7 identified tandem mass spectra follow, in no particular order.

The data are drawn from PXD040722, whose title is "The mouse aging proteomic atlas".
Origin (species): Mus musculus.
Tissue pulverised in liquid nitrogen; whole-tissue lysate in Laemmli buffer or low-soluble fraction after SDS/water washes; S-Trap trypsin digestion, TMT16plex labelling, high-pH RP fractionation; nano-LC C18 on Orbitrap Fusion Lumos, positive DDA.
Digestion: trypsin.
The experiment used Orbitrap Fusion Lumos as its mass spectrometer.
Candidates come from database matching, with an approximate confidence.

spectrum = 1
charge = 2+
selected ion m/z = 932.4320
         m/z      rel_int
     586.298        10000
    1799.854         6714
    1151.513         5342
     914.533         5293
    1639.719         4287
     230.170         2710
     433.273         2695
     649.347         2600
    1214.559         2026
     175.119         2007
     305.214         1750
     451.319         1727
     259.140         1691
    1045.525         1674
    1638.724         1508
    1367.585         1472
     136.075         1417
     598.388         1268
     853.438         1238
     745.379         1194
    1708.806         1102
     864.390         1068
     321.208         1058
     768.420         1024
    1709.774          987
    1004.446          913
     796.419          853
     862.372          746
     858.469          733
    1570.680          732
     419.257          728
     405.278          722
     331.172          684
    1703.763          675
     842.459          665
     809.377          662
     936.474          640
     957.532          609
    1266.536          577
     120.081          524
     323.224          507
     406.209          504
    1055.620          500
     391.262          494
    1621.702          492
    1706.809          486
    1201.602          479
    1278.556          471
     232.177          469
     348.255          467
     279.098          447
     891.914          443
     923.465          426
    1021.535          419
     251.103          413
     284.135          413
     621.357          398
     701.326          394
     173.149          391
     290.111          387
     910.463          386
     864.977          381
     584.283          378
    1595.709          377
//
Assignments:
- 175.119: y1+ +R
- 586.298: y4+ +YFT
- 701.326: y5+ +D
- 864.390: y6+ +Y
- 433.273: b1+ +(tmtpro)-Q
- 649.347: b3+ +TD
- 796.419: b4+ +F
- 853.438: b5+ +G
- 1278.556: b8+ +M(ox)YD
- 259.140: y2-NH3+
- 406.209: y3-NH3+
- 1004.446: y8-CH4SO+
- 1151.513: y9-CH4SO+
- 1266.536: y10-CH4SO+
- 1367.585: y11-CH4SO+
- 936.474: b6-CH4SO+
- 1214.559: b8-CH4SO+
- 1570.680: b10-H2O+
- 405.278: a1+
- 621.357: a3+
- 768.420: a4+
- 120.081: imm F
- 136.075: imm Y
- 305.214: intact tag
Rank 1: (tmtpro)-QTDFGM(ox)YDYFTR
Reliability: near certain, 99%
Mass error: +1.3 ppm
Explained intensity: 48%
Observed mass: 1862.849 Da

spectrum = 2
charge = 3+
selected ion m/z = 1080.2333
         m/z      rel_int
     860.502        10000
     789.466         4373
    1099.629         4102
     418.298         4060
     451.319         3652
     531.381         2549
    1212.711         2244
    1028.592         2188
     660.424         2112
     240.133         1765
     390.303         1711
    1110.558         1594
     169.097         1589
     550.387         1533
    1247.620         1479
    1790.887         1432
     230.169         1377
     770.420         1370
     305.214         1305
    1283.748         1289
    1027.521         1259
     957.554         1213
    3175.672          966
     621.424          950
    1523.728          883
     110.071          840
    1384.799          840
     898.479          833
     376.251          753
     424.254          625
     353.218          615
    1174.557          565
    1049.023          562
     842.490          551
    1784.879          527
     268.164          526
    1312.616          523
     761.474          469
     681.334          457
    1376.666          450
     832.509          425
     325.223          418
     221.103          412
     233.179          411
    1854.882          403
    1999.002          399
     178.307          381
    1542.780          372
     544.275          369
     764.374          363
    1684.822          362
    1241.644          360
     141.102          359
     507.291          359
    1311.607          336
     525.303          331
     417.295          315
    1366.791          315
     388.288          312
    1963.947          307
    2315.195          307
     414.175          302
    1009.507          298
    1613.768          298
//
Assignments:
- 451.319: y1+ +K[+304.2071]
- 550.387: y2+ +V
- 621.424: y3+ +A
- 770.420: y4+ +C[+45.9877]
- 898.479: y5+ +Q
- 1027.521: y6+ +E
- 1174.557: y7+ +M[+15.9949]
- 1311.607: y8+ +H
- 1854.882: y13+
- 418.298: b1+ +[+304.2071]-I
- 531.381: b2+ +I
- 660.424: b3+ +E
- 789.466: b4+ +E
- 860.502: b5+ +A
- 957.554: b6+ +P
- 1028.592: b7+ +A
- 1099.629: b8+ +A
- 1212.711: b9+ +I
- 1283.748: b10+ +A
- 1384.799: b11+ +T
- 1009.507: y6-H2O+
- 1110.558: y7-CH4SO+
- 1247.620: y8-CH4SO+
- 1376.666: y9-CH4SO+
- 1523.728: y10-CH4SO+
- 1790.887: y13-CH4SO+
- 842.490: b5-H2O+
- 1366.791: b11-H2O+
- 390.303: a1+
- 761.474: a4+
- 832.509: a5+
- 141.102: internal AP-CO
- 169.097: internal AP
- 240.133: internal APA
- 268.164: internal PAV
- 353.218: internal PAAI
- 414.175: internal FEH
- 424.254: internal PAAIA
- 525.303: internal PAAIAT
- 544.275: internal PAVFE
- 681.334: internal PAVFEH
- 110.071: imm H
- 305.214: intact tag
- 1312.616: y8+ 13C
Rank 1: [+304.2071]-IIEEAPAAIATPAVFEHM[+15.9949]EQC[+45.9877]AVK[+304.2071]
Reliability: very likely, 90%
Observed mass: 3237.678 Da

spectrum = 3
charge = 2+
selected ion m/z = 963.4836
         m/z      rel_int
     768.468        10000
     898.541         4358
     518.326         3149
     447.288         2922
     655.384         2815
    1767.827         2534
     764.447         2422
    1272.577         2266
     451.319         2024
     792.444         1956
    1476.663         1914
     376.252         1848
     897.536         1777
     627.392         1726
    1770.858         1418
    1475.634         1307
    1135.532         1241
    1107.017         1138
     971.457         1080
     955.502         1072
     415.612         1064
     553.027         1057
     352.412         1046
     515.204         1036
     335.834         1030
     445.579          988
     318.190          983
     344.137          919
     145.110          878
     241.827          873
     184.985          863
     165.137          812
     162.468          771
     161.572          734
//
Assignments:
- 451.319: y1+ +K[+304.2071]
- 971.457: y6+
- 376.252: b1+ +[+304.2071]-A
- 447.288: b2+ +A
- 518.326: b3+ +A
- 655.384: b4+ +H
- 792.444: b5+ +H
- 955.502: b6+ +Y
- 1475.634: b11+
- 627.392: a4+
- 764.447: a5+
Rank 1: [+304.2071]-AAAHHYGAQC[+45.9877]DK[+304.2071]
Reliability: very likely, 90%
Observed mass: 1924.953 Da

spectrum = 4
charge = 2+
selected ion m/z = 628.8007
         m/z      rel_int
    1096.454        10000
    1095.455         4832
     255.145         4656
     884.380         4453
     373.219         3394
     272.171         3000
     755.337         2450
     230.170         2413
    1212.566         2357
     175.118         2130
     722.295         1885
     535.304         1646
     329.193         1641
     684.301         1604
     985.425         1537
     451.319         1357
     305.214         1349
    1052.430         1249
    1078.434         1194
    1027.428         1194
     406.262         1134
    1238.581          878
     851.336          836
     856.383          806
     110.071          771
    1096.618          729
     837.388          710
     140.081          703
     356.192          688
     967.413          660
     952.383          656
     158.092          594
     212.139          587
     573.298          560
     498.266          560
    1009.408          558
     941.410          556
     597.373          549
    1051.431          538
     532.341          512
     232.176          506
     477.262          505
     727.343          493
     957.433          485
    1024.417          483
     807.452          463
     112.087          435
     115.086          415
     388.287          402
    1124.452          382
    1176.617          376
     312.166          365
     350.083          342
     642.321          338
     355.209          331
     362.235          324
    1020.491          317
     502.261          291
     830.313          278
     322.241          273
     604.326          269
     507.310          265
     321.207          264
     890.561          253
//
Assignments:
- 175.118: y1+ +R
- 272.171: y2+ +P
- 373.219: y3+ +T
- 502.261: y4+ +E
- 573.298: y5+ +A
- 722.295: y6+ +C[+45.9877]
- 851.336: y7+ +E
- 406.262: b1+ +[+304.2071]-T
- 535.304: b2+ +E
- 684.301: b3+ +C[+45.9877]
- 755.337: b4+ +A
- 884.380: b5+ +E
- 985.425: b6+ +T
- 158.092: y1-NH3+
- 255.145: y2-NH3+
- 355.209: y3-H2O+
- 356.192: y3-NH3+
- 967.413: b6-H2O+
- 507.310: a2+
- 727.343: a4+
- 856.383: a5+
- 957.433: a6+
- 350.083: internal EC[+45.9877]A
- 112.087: imm R-NH3
- 305.214: intact tag
Rank 1: [+304.2071]-TEC[+45.9877]AETPR
Reliability: very likely, 90%
Observed mass: 1255.587 Da

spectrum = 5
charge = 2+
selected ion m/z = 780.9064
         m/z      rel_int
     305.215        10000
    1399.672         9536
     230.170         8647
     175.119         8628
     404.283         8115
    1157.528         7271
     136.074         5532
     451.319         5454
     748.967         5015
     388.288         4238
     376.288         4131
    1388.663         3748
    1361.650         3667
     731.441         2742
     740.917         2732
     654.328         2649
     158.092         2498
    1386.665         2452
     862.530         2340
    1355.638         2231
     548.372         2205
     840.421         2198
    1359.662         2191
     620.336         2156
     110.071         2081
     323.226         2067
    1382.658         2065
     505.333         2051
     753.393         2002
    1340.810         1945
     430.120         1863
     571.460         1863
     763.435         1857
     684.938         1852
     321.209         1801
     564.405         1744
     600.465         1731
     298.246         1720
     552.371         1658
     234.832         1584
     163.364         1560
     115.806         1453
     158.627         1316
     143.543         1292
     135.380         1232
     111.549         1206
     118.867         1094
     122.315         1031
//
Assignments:
- 175.119: y1+ +R
- 620.336: y6+
- 1157.528: y11+
- 404.283: b1+ +[+304.2071]-V
- 505.333: b2+ +T
- 654.328: b3+ +C[+45.9877]
- 753.393: b4+ +V
- 840.421: b5+ +S
- 158.092: y1-NH3+
- 376.288: a1+
- 305.215: intact tag
Rank 1: [+304.2071]-VTC[+45.9877]VSTGSTTVR
Reliability: very likely, 90%
Observed mass: 1559.798 Da

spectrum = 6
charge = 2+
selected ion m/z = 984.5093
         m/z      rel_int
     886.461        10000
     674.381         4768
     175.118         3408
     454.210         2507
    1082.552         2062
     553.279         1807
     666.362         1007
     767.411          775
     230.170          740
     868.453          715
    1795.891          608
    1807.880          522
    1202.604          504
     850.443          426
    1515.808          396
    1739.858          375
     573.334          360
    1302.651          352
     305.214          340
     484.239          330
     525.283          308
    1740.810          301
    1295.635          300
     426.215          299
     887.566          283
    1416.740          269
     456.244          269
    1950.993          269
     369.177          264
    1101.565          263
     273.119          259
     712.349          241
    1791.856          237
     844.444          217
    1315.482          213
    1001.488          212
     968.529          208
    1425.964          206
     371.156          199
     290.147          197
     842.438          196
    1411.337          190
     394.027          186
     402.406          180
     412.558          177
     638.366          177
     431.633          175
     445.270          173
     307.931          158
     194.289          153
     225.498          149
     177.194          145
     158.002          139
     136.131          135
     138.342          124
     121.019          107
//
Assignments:
- 175.118: y1+ +R
- 290.147: y2+ +D
- 573.334: y5+ +GII
- 674.381: y6+ +T
- 886.461: y8+ +PD
- 1001.488: y9+ +D
- 1302.651: y12+ +TTV
- 454.210: b1+ +[+304.2071]-C[+45.9877]
- 553.279: b2+ +V
- 666.362: b3+ +L
- 767.411: b4+ +T
- 868.453: b5+ +T
- 1082.552: b7+ +VD
- 273.119: y2-NH3+
- 850.443: b5-H2O+
- 426.215: a1+
- 525.283: a2+
- 638.366: a3+
- 371.156: internal PDTG
- 484.239: internal PDTGI
- 305.214: intact tag
Rank 1: [+304.2071]-C[+45.9877]VLTTVDPDTGIIDR
Reliability: very likely, 90%
Observed mass: 1967.004 Da

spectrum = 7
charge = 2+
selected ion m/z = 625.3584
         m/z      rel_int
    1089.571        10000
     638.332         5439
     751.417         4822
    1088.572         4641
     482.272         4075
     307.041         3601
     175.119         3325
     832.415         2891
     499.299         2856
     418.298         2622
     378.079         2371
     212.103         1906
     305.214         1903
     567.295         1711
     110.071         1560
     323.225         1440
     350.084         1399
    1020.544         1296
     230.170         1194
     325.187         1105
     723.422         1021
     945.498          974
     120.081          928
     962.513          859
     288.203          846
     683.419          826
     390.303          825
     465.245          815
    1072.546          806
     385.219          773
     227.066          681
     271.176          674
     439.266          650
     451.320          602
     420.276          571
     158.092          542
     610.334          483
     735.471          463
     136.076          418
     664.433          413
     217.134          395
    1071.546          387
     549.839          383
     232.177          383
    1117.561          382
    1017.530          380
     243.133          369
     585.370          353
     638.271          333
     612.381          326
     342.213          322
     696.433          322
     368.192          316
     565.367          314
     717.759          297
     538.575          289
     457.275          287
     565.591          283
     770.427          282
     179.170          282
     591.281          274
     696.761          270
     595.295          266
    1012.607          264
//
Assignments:
- 175.119: y1+ +R
- 288.203: y2+ +L
- 499.299: y4+ +PN
- 612.381: y5+ +I
- 683.419: y6+ +A
- 342.213: y6++
- 832.415: y7+ +C[+45.9877]
- 418.298: b1+ +[+304.2071]-L
- 567.295: b2+ +C[+45.9877]
- 638.332: b3+ +A
- 751.417: b4+ +I
- 962.513: b6+ +PN
- 158.092: y1-NH3+
- 271.176: y2-NH3+
- 385.219: y3-NH3+
- 482.272: y4-NH3+
- 390.303: a1+
- 610.334: a3+
- 723.422: a4+
- 212.103: internal PN
- 325.187: internal IPN
- 305.214: intact tag
Rank 1: [+304.2071]-LC[+45.9877]AIPNLR
Reliability: very likely, 90%
Observed mass: 1248.702 Da